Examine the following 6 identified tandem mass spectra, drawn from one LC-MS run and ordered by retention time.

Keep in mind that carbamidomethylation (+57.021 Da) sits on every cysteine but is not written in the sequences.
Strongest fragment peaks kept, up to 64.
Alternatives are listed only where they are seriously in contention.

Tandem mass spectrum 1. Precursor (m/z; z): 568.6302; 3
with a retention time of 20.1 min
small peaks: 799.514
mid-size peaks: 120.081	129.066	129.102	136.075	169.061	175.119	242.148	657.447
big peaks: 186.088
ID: GQIQSM[Oxidation]EDAAGVKVVR [probable, 90%]
Identified fragments: 129.066 -> AG internal; 169.061 -> b2-17; 175.119 -> y1; 186.088 -> b2; 242.148 -> QI internal; 657.447 -> y6; 799.514 -> y8

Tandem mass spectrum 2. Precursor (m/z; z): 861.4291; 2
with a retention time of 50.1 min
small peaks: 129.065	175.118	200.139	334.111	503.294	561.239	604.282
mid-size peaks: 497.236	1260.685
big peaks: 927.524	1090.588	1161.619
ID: AGGEM[Oxidation]VAYPVVETVQR [probable, 90%]
Identified fragments: 129.065 -> b2; 175.118 -> y1; 497.236 -> b6-64; 503.294 -> y4; 561.239 -> b6; 927.524 -> y8; 1090.588 -> y9; 1161.619 -> y10; 1260.685 -> y11

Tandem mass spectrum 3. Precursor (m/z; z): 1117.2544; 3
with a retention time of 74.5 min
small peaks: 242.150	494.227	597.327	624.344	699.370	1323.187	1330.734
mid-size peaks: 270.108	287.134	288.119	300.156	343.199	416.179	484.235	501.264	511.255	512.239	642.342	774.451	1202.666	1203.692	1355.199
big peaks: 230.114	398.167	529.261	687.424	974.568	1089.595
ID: GETQILGVTTLNM[Oxidation]LKM[Oxidation]EQQIDSLSPVTSKR [probable, 90%]
Identified fragments: 230.114 -> TQ internal; 242.150 -> QI internal; 270.108 -> b3-18; 288.119 -> b3; 343.199 -> TQI internal; 398.167 -> b4-18; 416.179 -> b4; 511.255 -> b5-18; 512.239 -> b5-17; 529.261 -> b5; 624.344 -> b6-18; 642.342 -> b6; 687.424 -> y6; 699.370 -> b7; 774.451 -> y7; 974.568 -> y9; 1089.595 -> y10; 1202.666 -> y11; 1330.734 -> y12

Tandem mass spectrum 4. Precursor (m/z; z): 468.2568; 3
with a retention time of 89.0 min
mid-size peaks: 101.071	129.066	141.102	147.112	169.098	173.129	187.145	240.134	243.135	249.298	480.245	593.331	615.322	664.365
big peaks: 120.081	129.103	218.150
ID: AGSIELPAALFDAK [probable, 90%]
Identified fragments: 101.071 -> a2; 120.081 -> imm(F); 129.066 -> b2; 129.103 -> y1-18; 141.102 -> PA-28 internal; 147.112 -> y1; 169.098 -> PA internal; 218.150 -> y2; 240.134 -> PAA internal; 243.135 -> IE internal; 480.245 -> y4; 593.331 -> y5; 664.365 -> y6

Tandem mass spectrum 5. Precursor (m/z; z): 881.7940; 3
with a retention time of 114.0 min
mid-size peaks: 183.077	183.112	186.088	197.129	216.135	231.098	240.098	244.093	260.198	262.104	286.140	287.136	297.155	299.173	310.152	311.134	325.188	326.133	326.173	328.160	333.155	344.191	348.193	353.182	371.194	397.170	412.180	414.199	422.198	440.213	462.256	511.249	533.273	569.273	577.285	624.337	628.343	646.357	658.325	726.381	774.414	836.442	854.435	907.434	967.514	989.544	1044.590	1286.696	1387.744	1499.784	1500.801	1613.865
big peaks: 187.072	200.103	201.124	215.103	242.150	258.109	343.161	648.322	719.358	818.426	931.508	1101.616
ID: SLFGQLQSKPAQDVLTEIQAQVDAG [probable, 90%]
Identified fragments: 183.112 -> b2-18; 201.124 -> b2; 244.093 -> y3-18; 262.104 -> y3; 343.161 -> y4-18; 348.193 -> b3; 533.273 -> b5; 628.343 -> b6-18; 646.357 -> b6; 774.414 -> b7; 989.544 -> b9; 1499.784 -> b14

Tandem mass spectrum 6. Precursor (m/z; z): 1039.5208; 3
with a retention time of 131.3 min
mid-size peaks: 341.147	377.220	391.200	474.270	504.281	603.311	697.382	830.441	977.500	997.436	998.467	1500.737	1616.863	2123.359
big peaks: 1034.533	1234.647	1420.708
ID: AIGYVPQDPMSNLNPVWSIGFQVEEAVR [probable, 90%]
Identified fragments: 341.147 -> PQD internal; 474.270 -> y4; 504.281 -> b5; 603.311 -> y5; 830.441 -> y7; 977.500 -> y8; 1034.533 -> y9; 1234.647 -> y11; 1420.708 -> y12; 1500.737 -> b14; 1616.863 -> y14

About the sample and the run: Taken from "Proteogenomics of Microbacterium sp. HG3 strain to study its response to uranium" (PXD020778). Species sampled: Microbacterium sp. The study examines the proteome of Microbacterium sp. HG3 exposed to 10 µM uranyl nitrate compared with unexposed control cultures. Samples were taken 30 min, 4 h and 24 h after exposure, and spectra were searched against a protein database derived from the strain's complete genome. Proteins were separated by SDS-PAGE, gel bands were excised and digested with trypsin, and peptides were analysed by nanoLC-MS/MS with a 180-min gradient on a Q Exactive HF. Sample details: strain: HG3. enzyme=trypsin. The spectra were recorded on Q Exactive HF.